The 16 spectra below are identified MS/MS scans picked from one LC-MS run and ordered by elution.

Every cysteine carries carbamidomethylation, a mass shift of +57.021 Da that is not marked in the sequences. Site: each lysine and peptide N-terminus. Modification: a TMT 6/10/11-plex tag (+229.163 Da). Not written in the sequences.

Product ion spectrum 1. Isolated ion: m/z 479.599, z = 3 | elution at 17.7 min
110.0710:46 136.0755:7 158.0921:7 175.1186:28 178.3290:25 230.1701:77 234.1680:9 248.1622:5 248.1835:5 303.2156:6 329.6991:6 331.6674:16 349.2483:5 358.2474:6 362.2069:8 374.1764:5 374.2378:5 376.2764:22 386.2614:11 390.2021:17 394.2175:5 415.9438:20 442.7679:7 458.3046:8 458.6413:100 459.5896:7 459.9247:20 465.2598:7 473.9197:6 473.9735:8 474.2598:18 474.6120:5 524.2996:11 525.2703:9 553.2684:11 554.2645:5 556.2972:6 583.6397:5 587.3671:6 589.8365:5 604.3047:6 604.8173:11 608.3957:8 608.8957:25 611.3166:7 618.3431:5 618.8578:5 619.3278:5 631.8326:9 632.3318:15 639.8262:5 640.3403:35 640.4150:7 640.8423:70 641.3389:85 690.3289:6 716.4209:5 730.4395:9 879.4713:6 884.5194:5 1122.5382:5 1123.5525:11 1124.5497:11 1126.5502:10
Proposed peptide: CYHGKTGR, probability 99%
Molecular formula: C56[13C]8H103N17[15N]2O16S | Bonds covered: 5 of 7 | Organism: Homo sapiens | Stretches of unproven order: K5-G7
Ion assignments: 230.1701 is whole tag, 110.0710 is imm H, 175.1186 is y1, 390.2021 is b1, 632.3318 is b7^2 M+1, 524.2996 is y7^2, 553.2684 is b2, 631.8326 is b7^2, 730.4395 is y5-NH3, 525.2703 is a2, 362.2069 is a1, 158.0921 is y1-NH3, 136.0755 is imm Y, 442.7679 is y6^2, 690.3289 is b3, 473.9197 is precursor-NH3^3, 374.2378 is y5^2, 374.1764 is b4^2, 884.5194 is y6

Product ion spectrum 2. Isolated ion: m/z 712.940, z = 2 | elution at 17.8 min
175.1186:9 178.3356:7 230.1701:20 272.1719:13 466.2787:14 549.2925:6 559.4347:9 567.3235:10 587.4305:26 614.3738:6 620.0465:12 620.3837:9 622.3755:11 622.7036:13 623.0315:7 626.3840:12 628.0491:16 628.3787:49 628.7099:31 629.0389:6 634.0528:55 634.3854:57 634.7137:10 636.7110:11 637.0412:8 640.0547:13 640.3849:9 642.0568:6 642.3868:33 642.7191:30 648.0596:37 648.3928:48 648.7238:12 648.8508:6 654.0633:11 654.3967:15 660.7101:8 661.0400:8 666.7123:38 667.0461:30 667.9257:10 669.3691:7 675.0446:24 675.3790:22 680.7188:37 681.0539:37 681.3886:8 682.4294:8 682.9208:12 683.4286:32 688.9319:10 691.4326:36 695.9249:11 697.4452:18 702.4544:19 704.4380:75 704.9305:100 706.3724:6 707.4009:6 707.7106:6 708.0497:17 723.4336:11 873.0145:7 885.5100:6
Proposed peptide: KDRTPPPR, probability 90%
Molecular formula: C57[13C]8H111N17[15N]2O16 | Bonds covered: 6 of 7 | Stretches of unproven order: none
Ion assignments: 704.4380 is precursor-NH3^2, 587.4305 is b1, 230.1701 is whole tag, 702.4544 is b2, 466.2787 is y4, 272.1719 is y2, 723.4336 is y6, 567.3235 is y5, 559.4347 is a1, 175.1186 is y1

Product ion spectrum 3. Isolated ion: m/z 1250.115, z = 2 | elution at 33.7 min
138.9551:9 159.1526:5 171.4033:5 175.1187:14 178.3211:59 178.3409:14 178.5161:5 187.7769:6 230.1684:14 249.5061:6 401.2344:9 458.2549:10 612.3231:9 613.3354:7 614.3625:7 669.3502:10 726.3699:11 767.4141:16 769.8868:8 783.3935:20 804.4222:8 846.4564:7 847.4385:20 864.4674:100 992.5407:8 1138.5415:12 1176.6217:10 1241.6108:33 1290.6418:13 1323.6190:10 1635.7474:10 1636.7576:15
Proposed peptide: GGGGPGGGGPGGGSAGGPSQPPGGGGPGIR, probability 90%
Molecular formula: C100[13C]4H164N35[15N]O36 | Bonds covered: 13 of 29 | Organism: Homo sapiens | Stretches of unproven order: G1-G3, P5-G6, P10-S14, P18-Q20, P22-G23, G24-I29
Ion assignments: 864.4674 is y10, 1241.6108 is precursor-NH3^2, 847.4385 is y10-NH3, 783.3935 is b9, 767.4141 is y9, 1636.7576 is b20 M+1, 175.1187 is y1, 230.1684 is whole tag, 1290.6418 is y15, 1138.5415 is b14, 726.3699 is b8, 1176.6217 is y13, 1635.7474 is b20, 1323.6190 is b17, 458.2549 is b4, 669.3502 is b7, 401.2344 is b3, 612.3231 is b6, 613.3354 is y7

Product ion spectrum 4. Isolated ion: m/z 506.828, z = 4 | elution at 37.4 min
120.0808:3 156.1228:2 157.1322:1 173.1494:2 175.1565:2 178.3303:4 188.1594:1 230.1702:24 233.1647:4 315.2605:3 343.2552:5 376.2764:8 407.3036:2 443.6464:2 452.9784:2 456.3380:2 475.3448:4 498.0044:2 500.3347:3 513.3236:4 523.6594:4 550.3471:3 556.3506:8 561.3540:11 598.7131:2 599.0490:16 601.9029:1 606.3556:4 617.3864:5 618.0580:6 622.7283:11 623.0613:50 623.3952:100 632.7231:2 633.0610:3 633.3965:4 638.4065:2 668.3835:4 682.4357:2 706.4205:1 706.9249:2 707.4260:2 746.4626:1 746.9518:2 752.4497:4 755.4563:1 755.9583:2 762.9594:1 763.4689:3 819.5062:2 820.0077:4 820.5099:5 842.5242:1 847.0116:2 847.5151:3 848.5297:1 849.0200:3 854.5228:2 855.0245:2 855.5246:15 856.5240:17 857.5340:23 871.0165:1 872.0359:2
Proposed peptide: LIKGEKYEK, probability 90%
Molecular formula: C83[13C]16H166N16[15N]4O23 | Bonds covered: 6 of 8 | Organism: Homo sapiens | Stretches of unproven order: G4-E5, Y7-E8
Ion assignments: 230.1702 is whole tag, 561.3540 is y8^3, 376.2764 is y1, 343.2552 is b1, 606.3556 is y6^2, 513.3236 is y4^2, 523.6594 is y7^3, 668.3835 is y3, 550.3471 is b8^3, 500.3347 is b5^2, 315.2605 is a1, 456.3380 is b2, 452.9784 is b6^3, 407.3036 is b3^2

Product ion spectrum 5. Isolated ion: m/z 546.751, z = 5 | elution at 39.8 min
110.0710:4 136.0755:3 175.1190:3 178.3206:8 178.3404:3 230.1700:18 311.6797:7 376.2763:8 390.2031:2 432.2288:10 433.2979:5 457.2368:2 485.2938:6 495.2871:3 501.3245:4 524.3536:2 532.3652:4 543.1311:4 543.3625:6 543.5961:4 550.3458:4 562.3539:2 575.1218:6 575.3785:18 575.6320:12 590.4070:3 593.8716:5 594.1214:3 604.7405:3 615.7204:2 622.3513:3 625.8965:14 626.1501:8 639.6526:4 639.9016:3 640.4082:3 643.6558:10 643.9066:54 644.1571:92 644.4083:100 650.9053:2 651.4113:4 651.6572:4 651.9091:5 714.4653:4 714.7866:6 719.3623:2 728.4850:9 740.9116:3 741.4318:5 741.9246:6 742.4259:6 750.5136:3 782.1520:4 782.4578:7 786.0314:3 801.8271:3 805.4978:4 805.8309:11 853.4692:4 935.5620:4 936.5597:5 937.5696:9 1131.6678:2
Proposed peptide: SDEKAAVAGKKPVVGK, probability 90%
Molecular formula: C109[13C]20H222N25[15N]5O32 | Bonds covered: 9 of 15 | Organism: Homo sapiens | Stretches of unproven order: S1-D2, E3-K4, A6-V7, G9-K11, P12-V13
Ion assignments: 230.1700 is whole tag, 432.2288 is b2, 728.4850 is y5, 376.2763 is y1, 433.2979 is y2, 532.3652 is y3, 495.2871 is b5^2, 604.7405 is y12^3, 786.0314 is y9^2, 750.5136 is y8^2, 524.3536 is y9^3

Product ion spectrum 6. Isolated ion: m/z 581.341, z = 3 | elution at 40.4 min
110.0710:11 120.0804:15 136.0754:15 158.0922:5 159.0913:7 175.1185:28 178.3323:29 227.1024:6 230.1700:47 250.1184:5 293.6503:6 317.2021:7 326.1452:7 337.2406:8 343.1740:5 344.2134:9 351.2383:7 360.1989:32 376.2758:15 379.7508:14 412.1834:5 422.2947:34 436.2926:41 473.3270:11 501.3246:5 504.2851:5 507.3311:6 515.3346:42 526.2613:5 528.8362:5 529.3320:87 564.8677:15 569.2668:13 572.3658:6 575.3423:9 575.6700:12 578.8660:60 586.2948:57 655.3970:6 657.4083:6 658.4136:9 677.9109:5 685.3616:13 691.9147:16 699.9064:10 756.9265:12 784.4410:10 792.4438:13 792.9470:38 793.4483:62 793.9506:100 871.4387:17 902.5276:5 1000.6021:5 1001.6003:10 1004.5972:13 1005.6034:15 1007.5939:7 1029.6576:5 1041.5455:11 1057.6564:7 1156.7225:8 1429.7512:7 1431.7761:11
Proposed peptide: NKGLWVPEGQR, probability 99%
Molecular formula: C73[13C]8H130N20[15N]2O20 | Bonds covered: 8 of 10 | Organism: Homo sapiens | Stretches of unproven order: P7-E8, G9-Q10
Ion assignments: 529.3320 is b5^2, 578.8660 is b6^2, 586.2948 is y5, 230.1700 is whole tag, 436.2926 is b4^2, 360.1989 is y3, 175.1185 is y1, 871.4387 is y7, 691.9147 is b8^2, 379.7508 is b3^2, 569.2668 is y5-NH3, 685.3616 is y6, 575.6700 is precursor-NH3^3, 1041.5455 is y9, 699.9064 is y10^2, 344.2134 is b1, 575.3423 is precursor-H2O^3, 1156.7225 is b6, 351.2383 is b2^2, 159.0913 is imm W, 1057.6564 is b5, 227.1024 is internal PE, 293.6503 is y5^2, 158.0922 is y1-NH3, 343.1740 is y3-NH3, 1029.6576 is a5, 412.1834 is internal PEGQ

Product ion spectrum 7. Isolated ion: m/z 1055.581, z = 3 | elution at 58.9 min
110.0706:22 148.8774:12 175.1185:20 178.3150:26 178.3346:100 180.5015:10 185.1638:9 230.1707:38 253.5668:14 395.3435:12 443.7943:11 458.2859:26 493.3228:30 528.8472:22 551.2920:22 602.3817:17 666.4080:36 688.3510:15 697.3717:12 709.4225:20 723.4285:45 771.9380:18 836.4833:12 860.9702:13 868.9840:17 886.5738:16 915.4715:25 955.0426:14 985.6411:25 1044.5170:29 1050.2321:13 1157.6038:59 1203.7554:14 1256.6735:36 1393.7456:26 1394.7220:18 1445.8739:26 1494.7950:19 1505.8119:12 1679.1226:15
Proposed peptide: IDKAVAFQNPQTHVIENLHAAAYR, probability 99%
Molecular formula: C137[13C]8H228N38[15N]2O39 | Bonds covered: 16 of 23 | Organism: Homo sapiens | Stretches of unproven order: I1-D2, K3-A4, P10-Q11, N17-L18, A20-Y23
Ion assignments: 1157.6038 is y10, 723.4285 is b9^2, 230.1707 is whole tag, 1256.6735 is y11, 666.4080 is b8^2, 493.3228 is b5^2, 1044.5170 is y9, 458.2859 is b2, 1445.8739 is b9, 1393.7456 is y12, 915.4715 is y8, 985.6411 is b5, 528.8472 is b6^2, 110.0706 is imm H, 551.2920 is y5, 175.1185 is y1, 1494.7950 is y13, 602.3817 is b7^2, 886.5738 is b4, 688.3510 is y6, 955.0426 is b13^2, 1203.7554 is b7, 697.3717 is y12^2, 443.7943 is b4^2

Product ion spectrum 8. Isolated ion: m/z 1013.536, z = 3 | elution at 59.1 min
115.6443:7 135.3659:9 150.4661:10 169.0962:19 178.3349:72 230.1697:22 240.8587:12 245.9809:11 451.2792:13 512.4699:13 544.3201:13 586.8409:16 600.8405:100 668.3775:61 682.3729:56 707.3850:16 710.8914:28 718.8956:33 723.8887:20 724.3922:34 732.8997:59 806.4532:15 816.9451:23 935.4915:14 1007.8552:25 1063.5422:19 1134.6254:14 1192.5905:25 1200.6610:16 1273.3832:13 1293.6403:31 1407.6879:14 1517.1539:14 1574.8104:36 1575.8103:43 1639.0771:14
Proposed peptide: NAKEAGGNYTPALTEQEVYAQVAR, probability 99%
Molecular formula: C127[13C]8H214N34[15N]2O43 | Bonds covered: 12 of 23 | Organism: Homo sapiens | Stretches of unproven order: N1-E4, A5-N8, P11-A12, A20-R24
Ion assignments: 600.8405 is b8^2, 732.8997 is b10^2, 682.3729 is b9^2, 1575.8103 is y14 M+1, 1574.8104 is y14, 724.3922 is b10-NH3^2, 1293.6403 is y11, 1007.8552 is precursor-NH3^3, 1192.5905 is y10, 816.9451 is b12^2, 230.1697 is whole tag, 723.8887 is b10-H2O^2, 169.0962 is internal PA, 1063.5422 is y9, 1200.6610 is b8, 707.3850 is y6, 806.4532 is y7, 935.4915 is y8, 544.3201 is y5, 451.2792 is b4^2

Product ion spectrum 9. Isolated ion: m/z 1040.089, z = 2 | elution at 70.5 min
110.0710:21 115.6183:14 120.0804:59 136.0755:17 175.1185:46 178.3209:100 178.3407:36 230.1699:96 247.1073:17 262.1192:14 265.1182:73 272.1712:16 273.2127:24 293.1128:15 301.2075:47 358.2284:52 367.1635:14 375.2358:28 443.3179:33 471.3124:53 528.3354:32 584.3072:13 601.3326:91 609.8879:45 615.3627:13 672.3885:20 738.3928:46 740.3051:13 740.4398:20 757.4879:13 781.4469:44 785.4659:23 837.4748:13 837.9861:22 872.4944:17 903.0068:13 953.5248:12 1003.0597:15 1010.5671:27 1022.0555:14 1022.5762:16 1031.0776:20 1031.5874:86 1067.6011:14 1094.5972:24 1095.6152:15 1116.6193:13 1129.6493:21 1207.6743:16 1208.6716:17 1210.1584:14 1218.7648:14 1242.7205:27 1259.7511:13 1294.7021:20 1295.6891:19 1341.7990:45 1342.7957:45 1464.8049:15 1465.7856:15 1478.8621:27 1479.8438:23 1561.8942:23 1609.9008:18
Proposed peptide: AGLGSGLSLSGLVHPELSR, probability 99%
Molecular formula: C88[13C]4H156N25[15N]O28 | Bonds covered: 15 of 18 | Organism: Homo sapiens | Stretches of unproven order: S10-G11, P15-E16, L17-S18
Ion assignments: 230.1699 is whole tag, 601.3326 is y5, 1031.5874 is precursor-NH3^2, 471.3124 is b3, 358.2284 is b2, 301.2075 is b1, 738.3928 is y6, 175.1185 is y1, 1342.7957 is b13 M+1, 1341.7990 is b13, 443.3179 is a3, 528.3354 is b4, 375.2358 is y3, 1478.8621 is b14, 1242.7205 is b12, 1094.5972 is y10, 273.2127 is a1, 785.4659 is b7, 1129.6493 is b11, 110.0710 is imm H, 1294.7021 is y12, 672.3885 is b6, 1031.0776 is precursor-H2O^2, 872.4944 is b8, 1208.6716 is y11 M+1, 1207.6743 is y11, 1464.8049 is y14, 584.3072 is y5-NH3, 615.3627 is b5

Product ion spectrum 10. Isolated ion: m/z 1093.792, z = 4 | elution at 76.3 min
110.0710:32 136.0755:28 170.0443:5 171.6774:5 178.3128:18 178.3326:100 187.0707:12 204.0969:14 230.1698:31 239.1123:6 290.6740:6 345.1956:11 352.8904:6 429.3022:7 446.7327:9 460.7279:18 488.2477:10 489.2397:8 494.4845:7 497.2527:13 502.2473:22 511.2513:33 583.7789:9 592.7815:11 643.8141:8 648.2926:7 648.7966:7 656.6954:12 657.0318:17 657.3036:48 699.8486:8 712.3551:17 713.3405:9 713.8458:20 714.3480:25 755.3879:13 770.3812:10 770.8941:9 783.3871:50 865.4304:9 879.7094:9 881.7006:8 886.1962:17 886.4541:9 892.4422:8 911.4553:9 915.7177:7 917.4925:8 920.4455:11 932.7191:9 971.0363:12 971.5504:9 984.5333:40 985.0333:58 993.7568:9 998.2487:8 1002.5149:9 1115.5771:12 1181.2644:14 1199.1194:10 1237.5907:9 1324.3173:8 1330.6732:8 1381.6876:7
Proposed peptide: DYFGAHTYELLAKPGQFIHTNWTGHGGTVSSSSYNA, probability 90%
Molecular formula: C193[13C]8H289N49[15N]2O59 | Bonds covered: 13 of 35 | Organism: Homo sapiens | Stretches of unproven order: Y2-G4, P14-F17, I18-Y34, N35-A36
Ion assignments: 985.0333 is b13^2 M+1, 783.3871 is b5, 657.3036 is b9^2, 984.5333 is b13^2, 511.2513 is b7^2, 110.0710 is imm H, 230.1698 is whole tag, 136.0755 is imm Y, 714.3480 is b10^2 M+1, 502.2473 is b7-H2O^2, 713.8458 is b10^2, 460.7279 is b6^2, 657.0318 is b13^3 M+1, 712.3551 is b4, 204.0969 is y2, 755.3879 is a5, 656.6954 is b13^3, 187.0707 is y2-NH3, 592.7815 is b8^2, 920.4455 is b6, 345.1956 is b1, 1199.1194 is b17^2, 770.3812 is b11^2, 583.7789 is b8-H2O^2, 648.7966 is b9-H2O^2 M+1, 429.3022 is internal AK, 648.2926 is b9-H2O^2, 1381.6876 is y24^2, 239.1123 is internal HT

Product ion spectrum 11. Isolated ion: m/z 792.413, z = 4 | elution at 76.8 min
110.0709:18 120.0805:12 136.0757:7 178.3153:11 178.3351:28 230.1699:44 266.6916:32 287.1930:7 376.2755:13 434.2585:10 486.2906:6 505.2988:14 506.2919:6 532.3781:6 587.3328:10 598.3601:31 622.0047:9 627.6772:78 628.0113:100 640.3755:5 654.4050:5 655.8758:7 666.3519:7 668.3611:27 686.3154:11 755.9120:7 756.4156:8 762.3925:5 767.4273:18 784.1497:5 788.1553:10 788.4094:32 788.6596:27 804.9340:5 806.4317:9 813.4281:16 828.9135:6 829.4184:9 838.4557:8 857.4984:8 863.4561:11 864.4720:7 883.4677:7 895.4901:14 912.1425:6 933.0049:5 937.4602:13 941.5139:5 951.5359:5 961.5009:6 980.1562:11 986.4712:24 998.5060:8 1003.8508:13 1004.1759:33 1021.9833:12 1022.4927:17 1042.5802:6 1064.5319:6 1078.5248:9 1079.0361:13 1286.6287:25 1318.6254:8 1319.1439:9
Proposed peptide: GFAYVQFEDVRDAEDALHNLDRK, probability 99%
Molecular formula: C135[13C]8H218N36[15N]2O43 | Bonds covered: 15 of 22 | Organism: Homo sapiens | Stretches of unproven order: F7-D9, V10-R11, A13-E14, H18-D21
Ion assignments: 628.0113 is y14^3 M+1, 627.6772 is y14^3, 230.1699 is whole tag, 788.4094 is precursor-NH3^4 M+1, 266.6916 is y2^2, 598.3601 is y8^2, 788.6596 is precursor-NH3^4 M+2, 668.3611 is b4, 1286.6287 is b9, 986.4712 is b15^2, 110.0709 is imm H, 767.4273 is b5, 1022.4927 is b16^2 M+1, 813.4281 is y12^2, 895.4901 is b6, 505.2988 is b3, 376.2755 is y1, 1021.9833 is b16^2, 120.0805 is imm F, 788.1553 is precursor-NH3^4, 434.2585 is b2, 829.4184 is b12^2 M+1, 1078.5248 is b17^2, 857.4984 is y5-NH3, 756.4156 is y11^2 M+1, 287.1930 is b1, 136.0757 is imm Y, 755.9120 is y11^2, 655.8758 is y9^2, 506.2919 is y6^2, 828.9135 is b12^2, 532.3781 is y2, 762.3925 is b11-H2O^2

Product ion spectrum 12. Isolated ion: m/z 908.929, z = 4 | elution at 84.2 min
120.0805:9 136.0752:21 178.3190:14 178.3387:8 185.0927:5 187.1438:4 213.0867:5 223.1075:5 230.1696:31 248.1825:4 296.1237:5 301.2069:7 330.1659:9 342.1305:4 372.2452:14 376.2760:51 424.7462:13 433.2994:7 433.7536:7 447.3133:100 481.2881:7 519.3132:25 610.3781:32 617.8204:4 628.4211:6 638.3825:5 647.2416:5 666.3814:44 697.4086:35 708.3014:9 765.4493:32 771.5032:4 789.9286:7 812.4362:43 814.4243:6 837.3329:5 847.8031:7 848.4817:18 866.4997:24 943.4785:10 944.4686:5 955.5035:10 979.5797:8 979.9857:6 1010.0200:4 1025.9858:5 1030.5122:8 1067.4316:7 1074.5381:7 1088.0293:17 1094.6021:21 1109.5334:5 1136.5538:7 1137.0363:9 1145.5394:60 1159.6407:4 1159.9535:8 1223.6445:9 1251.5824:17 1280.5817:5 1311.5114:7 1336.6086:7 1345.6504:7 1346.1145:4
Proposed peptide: AAFFVTLDETEEGYRSEDPDTSMDSYAK, probability 99%
Molecular formula: C153[13C]8H240N34[15N]2O57S | Bonds covered: 20 of 27 | Organism: Homo sapiens | Stretches of unproven order: T10-R15, S16-E17, P19-D20
Ion assignments: 447.3133 is y2, 1145.5394 is b18^2, 376.2760 is y1, 666.3814 is b4, 812.4362 is y5, 697.4086 is y4, 610.3781 is y3, 765.4493 is b5, 230.1696 is whole tag, 519.3132 is b3, 866.4997 is b6, 1094.6021 is b8, 136.0752 is imm Y, 848.4817 is b6-H2O, 1251.5824 is b20^2, 1088.0293 is b17^2, 372.2452 is b2, 943.4785 is y6, 120.0805 is imm F, 1223.6445 is b9, 1137.0363 is b18-NH3^2, 330.1659 is internal TLD, 1030.5122 is y7, 979.5797 is b7, 1336.6086 is b22-H2O^2, 301.2069 is b1, 979.9857 is b15^2, 213.0867 is internal DP, 185.0927 is internal DP-CO, 638.3825 is a4, 342.1305 is internal EDP

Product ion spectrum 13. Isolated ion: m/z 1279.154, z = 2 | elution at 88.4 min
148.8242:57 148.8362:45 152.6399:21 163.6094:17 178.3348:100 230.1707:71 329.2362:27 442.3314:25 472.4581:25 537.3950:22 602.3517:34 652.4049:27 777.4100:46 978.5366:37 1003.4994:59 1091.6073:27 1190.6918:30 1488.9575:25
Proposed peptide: VICVNYLVGFCPEGPSCK, probability 90%
Molecular formula: C108[13C]8H183N25[15N]2O31S3 | Bonds covered: 8 of 17 | Organism: Homo sapiens | Stretches of unproven order: V4-Y6, G9-C11, P12-E13, G14-K18
Ion assignments: 230.1707 is whole tag, 1003.4994 is y7, 777.4100 is y5, 978.5366 is b6, 602.3517 is b3, 1190.6918 is b8, 1091.6073 is b7, 329.2362 is b1, 442.3314 is b2

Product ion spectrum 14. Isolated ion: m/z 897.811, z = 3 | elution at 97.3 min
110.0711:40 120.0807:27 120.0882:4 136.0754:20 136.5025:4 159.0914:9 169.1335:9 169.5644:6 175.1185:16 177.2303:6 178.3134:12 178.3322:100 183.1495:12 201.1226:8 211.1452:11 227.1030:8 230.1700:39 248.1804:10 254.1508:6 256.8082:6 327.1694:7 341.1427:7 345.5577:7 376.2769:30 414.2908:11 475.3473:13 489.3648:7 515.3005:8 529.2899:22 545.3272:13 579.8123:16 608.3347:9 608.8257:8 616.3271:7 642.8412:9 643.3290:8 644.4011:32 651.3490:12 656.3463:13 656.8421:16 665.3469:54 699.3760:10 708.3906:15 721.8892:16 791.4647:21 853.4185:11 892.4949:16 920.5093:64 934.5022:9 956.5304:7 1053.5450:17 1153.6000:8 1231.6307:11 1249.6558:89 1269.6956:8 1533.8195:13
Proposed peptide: AIMVFEHTGNIPVTVMEASIFR, probability 99%
Molecular formula: C119[13C]4H196N29[15N]O33S2 | Bonds covered: 13 of 21 | Organism: Homo sapiens | Stretches of unproven order: A1-I2, P12-V13, T14-V15, M16-F21
Ion assignments: 1249.6558 is y11, 920.5093 is b6, 665.3469 is b10^2, 110.0711 is imm H, 230.1700 is whole tag, 644.4011 is b4, 120.0807 is imm F, 529.2899 is b7^2, 791.4647 is b5, 1053.5450 is y9, 721.8892 is b11^2, 175.1185 is y1, 579.8123 is b8^2, 656.8421 is b10-NH3^2, 545.3272 is b3, 656.3463 is b10-H2O^2, 1533.8195 is y14, 183.1495 is internal IP-CO, 853.4185 is y7, 414.2908 is b2, 1231.6307 is y11-H2O, 211.1452 is internal IP, 608.3347 is b9^2, 201.1226 is internal VT, 616.3271 is y11-H2O^2

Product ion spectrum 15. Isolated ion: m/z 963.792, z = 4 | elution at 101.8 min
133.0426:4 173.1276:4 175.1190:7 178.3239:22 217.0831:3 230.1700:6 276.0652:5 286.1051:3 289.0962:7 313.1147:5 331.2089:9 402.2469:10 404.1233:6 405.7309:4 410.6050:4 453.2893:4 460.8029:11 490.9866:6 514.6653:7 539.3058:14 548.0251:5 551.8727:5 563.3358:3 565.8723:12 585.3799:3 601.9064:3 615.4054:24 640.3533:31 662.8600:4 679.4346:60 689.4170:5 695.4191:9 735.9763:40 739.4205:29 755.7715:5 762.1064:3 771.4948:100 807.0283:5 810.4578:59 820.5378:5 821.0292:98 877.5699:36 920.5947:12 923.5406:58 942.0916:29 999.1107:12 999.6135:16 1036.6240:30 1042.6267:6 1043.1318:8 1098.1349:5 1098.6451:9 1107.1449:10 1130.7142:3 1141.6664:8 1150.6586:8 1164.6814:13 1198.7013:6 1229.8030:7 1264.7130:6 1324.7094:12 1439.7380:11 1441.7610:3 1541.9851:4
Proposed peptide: SVFKPIVQIAVIENSESLDCQLLAVTHAGVR, probability 99%
Molecular formula: C166[13C]8H289N43[15N]2O50S | Bonds covered: 26 of 30 | Organism: Homo sapiens | Stretches of unproven order: S1-F3, P5-I6, G29-V30
Ion assignments: 771.4948 is b10^2, 821.0292 is b11^2, 679.4346 is b8^2, 810.4578 is y8, 923.5406 is y9, 735.9763 is b9^2, 877.5699 is b12^2, 640.3533 is y6, 1036.6240 is y10, 739.4205 is y7, 942.0916 is b13^2, 615.4054 is b7^2, 999.6135 is b14^2 M+1, 539.3058 is y5, 1164.6814 is y11, 565.8723 is b6^2, 920.5947 is b4, 999.1107 is b14^2, 1324.7094 is y12, 460.8029 is b4^2, 1439.7380 is y13, 1107.1449 is b16^2, 402.2469 is y4, 331.2089 is y3, 1098.6451 is b16-NH3^2, 1150.6586 is b17^2, 1043.1318 is b15^2 M+1, 1141.6664 is b17-H2O^2, 289.0962 is internal CQ, 1229.8030 is b7, 175.1190 is y1, 230.1700 is whole tag, 404.1233 is internal DCQ, 1198.7013 is b18-NH3^2, 1264.7130 is b19^2, 1042.6267 is b15^2, 276.0652 is internal DC, 1098.1349 is b16-H2O^2, 405.7309 is y8^2, 662.8600 is y12^2, 133.0426 is imm C(cam), 1541.9851 is b10, 563.3358 is b3, 217.0831 is internal SE

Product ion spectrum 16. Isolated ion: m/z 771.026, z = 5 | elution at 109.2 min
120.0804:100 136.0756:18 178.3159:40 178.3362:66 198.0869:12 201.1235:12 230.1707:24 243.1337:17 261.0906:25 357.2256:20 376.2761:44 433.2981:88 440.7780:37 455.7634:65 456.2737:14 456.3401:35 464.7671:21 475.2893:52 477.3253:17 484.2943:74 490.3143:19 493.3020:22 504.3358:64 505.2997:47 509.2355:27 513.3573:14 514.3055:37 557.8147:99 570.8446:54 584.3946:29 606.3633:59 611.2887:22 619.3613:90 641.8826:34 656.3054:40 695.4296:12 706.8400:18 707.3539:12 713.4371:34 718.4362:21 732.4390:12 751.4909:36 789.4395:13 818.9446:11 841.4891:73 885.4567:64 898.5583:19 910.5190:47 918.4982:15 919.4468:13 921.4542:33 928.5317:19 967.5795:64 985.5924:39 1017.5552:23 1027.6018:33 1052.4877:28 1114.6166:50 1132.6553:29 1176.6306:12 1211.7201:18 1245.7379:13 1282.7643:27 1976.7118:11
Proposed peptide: LGLAEQSVLAALSQAVSLTPPGQEFPPAMVDAGK, probability 90%
Molecular formula: C167[13C]8H286N40[15N]2O52S | Bonds covered: 16 of 33 | Organism: Homo sapiens | Stretches of unproven order: L1-L3, L9-A10, L12-T19, P20-F25, P27-M29
Ion assignments: 120.0804 is imm F, 557.8147 is y9^2, 619.3613 is y4, 433.2981 is y2, 841.4891 is b6, 885.4567 is y15^2, 504.3358 is y3, 1114.6166 is y9, 910.5190 is b7-H2O, 376.2761 is y1, 656.3054 is internal PPGQEF, 713.4371 is b5, 1027.6018 is b8, 584.3946 is b4, 1282.7643 is b11, 509.2355 is internal PPGQE, 230.1707 is whole tag, 1017.5552 is y8, 611.2887 is internal PPAMVD, 718.4362 is y5, 928.5317 is b7, 1211.7201 is b10, 513.3573 is b3, 201.1235 is internal LS, 1176.6306 is y21-NH3^2, 695.4296 is b5-H2O

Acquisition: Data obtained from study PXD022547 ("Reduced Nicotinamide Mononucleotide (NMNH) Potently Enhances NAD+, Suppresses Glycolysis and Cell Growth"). The material is from Homo sapiens. The study tests whether reduced nicotinamide mononucleotide (NMNH) raises NAD+ and NADH more strongly than NMN and how it affects glycolysis, the TCA cycle and cell growth. Proteomics of human cultured cells treated with NMNH or control used TMT sixplex labelling, so each run holds a mix of conditions, apparently split into HPLC fractions. Recorded for this sample: material: cultured cells. Proteolysis: trypsin. The measurements used Orbitrap Fusion Lumos as the mass spectrometer and HCD for fragmentation.